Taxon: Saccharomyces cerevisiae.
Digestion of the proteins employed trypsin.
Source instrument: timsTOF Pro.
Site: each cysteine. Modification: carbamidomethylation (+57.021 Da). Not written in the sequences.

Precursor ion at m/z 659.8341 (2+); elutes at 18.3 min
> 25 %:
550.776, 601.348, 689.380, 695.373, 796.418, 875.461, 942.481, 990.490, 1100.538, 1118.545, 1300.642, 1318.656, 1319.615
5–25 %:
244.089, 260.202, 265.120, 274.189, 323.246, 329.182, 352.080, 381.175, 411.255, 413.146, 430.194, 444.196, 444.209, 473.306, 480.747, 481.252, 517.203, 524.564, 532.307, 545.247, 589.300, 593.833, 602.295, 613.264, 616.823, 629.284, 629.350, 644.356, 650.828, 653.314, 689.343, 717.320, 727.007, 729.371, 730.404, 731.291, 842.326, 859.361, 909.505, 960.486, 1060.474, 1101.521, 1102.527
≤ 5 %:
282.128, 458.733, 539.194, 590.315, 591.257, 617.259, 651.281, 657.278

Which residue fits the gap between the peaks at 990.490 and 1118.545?
The residue matching the gap of 128.055 is glutamine (Q), residue mass 128.059.

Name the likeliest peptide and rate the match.
SLQDWSENVLK [confident, 99%]

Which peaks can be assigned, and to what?
473.31 -> y4, 689.38 -> y6, 875.46 -> y7, 990.49 -> y8, 1118.55 -> y9, 329.18 -> b3, 444.21 -> b4, 717.32 -> b6, 1100.54 -> y9-H2O, 1101.52 -> y9-NH3, 550.78 -> y9-H2O++, 613.26 -> b5-NH3, 650.83 -> p-H2O++, 1318.66 -> p, 430.19 -> internal-SENV, 517.20 -> internal-QDWS